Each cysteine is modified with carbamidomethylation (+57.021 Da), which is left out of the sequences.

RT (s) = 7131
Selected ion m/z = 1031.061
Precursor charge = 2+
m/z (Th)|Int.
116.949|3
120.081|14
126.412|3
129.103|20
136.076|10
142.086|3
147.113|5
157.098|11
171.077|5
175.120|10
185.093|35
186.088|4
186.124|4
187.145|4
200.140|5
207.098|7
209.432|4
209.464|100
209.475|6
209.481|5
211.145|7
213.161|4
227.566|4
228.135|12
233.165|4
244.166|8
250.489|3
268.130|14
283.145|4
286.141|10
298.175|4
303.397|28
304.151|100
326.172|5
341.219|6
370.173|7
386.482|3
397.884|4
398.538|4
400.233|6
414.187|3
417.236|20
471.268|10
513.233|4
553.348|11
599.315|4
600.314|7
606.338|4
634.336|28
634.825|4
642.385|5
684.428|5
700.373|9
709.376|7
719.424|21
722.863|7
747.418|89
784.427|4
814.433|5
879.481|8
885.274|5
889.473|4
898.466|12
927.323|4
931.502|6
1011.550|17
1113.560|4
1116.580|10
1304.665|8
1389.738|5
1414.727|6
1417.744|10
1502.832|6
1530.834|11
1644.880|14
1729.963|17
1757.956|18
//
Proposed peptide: SRGVAYLPSGQSTLLNLPST
Match confidence: 0.99
Modifications: none
Formula: C90H149N25O30
Intensity explained: 60%
Source protein: Prohibitin 1 (Phb1, P24156)
Location: 254-273
Peptide ends: one end was not made by the enzyme
Residues the ladder does not order: S1-V4, P8-S9, G10-Q11, S12-T13, S19-T20
Assignments:
int GV-CO 129.103
Y immonium 136.076
int GV 157.098
int PS 185.093
int GQ 186.088
int LN-CO 200.140
y2 207.098
int LP 211.145
int LN 228.135
y3-H2O 286.141
int LPS 298.175
y3 304.151
int LLN 341.219
int PSGQ 370.173
b4 400.233
y4 417.236
b5 471.268
a6 606.338
b6 634.336
b14-H2O++ 700.373
b14++ 709.376
a7 719.424
b7 747.418
b16-NH3++ 814.433
b17++ 879.481
b9 931.502
b11 1116.580
b13 1304.665
b14 1417.744
a15 1502.832
b15 1530.834
b16 1644.880
a17 1729.963
b17 1757.956

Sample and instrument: The origin of the sample is Drosophila melanogaster. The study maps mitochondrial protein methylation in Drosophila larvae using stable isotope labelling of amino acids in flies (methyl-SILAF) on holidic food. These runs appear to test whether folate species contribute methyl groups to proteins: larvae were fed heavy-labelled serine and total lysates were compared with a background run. Proteins were subjected to digestion with trypsin. For these spectra the fragmentation method was HCD.